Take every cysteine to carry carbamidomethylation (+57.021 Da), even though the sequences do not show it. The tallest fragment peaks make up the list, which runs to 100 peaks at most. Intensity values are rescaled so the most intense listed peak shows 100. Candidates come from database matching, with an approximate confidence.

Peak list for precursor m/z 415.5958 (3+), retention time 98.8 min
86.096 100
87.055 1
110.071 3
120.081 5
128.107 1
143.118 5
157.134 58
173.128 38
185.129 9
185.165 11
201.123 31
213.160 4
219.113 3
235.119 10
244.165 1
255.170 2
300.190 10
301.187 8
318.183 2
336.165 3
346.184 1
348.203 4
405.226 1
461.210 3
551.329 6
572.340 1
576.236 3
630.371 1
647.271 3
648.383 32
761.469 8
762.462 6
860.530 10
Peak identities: {"86.10": "imm L/I", "110.07": "imm H", "157.13": "a(2)", "173.13": "IS-28 internal", "185.13": "b(2)", "185.17": "LV-28 internal", "201.12": "IS internal", "213.16": "LV internal", "235.12": "PH internal", "244.17": "y(2)", "300.19": "SLV internal", "301.19": "y(3)", "348.20": "LPH internal", "405.23": "PHLG internal", "551.33": "y(5)", "648.38": "y(6)", "761.47": "y(7)", "860.53": "y(8)"}
Sequence: AISLVLPHLGPK
Certainty: 99%
Competing matches: none found
Modified residues: none; Molecular formula: C59H101N15O14; Matched intensity: 89%

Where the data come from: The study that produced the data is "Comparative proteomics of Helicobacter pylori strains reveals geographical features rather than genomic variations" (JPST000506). Experimental condition: organism: Helicobacter pylori. Proteins were cut into peptides with trypsin.